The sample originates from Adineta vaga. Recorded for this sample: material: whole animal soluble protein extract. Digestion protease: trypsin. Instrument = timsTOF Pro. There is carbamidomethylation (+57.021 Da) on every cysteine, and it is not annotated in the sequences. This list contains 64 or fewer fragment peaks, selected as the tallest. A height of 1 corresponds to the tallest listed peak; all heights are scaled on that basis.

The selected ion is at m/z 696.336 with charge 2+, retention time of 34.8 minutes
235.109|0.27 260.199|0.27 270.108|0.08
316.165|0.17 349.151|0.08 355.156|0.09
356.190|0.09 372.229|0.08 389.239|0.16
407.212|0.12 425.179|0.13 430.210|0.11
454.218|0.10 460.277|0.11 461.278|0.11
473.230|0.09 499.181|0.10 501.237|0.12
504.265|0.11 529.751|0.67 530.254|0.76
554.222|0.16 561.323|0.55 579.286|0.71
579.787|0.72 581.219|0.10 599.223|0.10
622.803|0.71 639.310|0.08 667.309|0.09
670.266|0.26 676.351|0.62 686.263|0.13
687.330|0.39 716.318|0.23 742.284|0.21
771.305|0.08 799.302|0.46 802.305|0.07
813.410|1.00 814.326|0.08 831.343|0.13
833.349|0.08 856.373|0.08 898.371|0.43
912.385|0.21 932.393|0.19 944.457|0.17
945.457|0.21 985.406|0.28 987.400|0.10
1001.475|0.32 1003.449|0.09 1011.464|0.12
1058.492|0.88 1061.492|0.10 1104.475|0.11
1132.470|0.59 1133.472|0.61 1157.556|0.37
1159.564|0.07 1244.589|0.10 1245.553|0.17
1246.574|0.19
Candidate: FSVGGMHDTAEIK
Match confidence: near certain
Lower-ranked matches: -
Calculated mass: 1390.6551 Da | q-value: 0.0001 | Residues whose order the peaks leave open: none
Peaks accounted for: 235.109: b2, 260.199: y2, 316.165: b3-H2O, 389.239: y3, 407.212: y7²⁺, 425.179: int(HDTA), 430.210: b5-H2O, 460.277: y4, 501.237: y9²⁺, 529.751: y10²⁺, 530.254: y10²⁺ 13C, 561.323: y5, 579.286: y11²⁺, 579.787: y11²⁺ 13C, 622.803: y12²⁺, 676.351: y6, 687.330: precursor-H2O²⁺, 716.318: b7, 813.410: y7, 831.343: b8, 932.393: b9, 944.457: y8, 985.406: b10-H2O, 1001.475: y9, 1058.492: y10, 1104.475: a11, 1132.470: b11, 1133.472: b11 13C, 1157.556: y11, 1244.589: y12, 1245.553: b12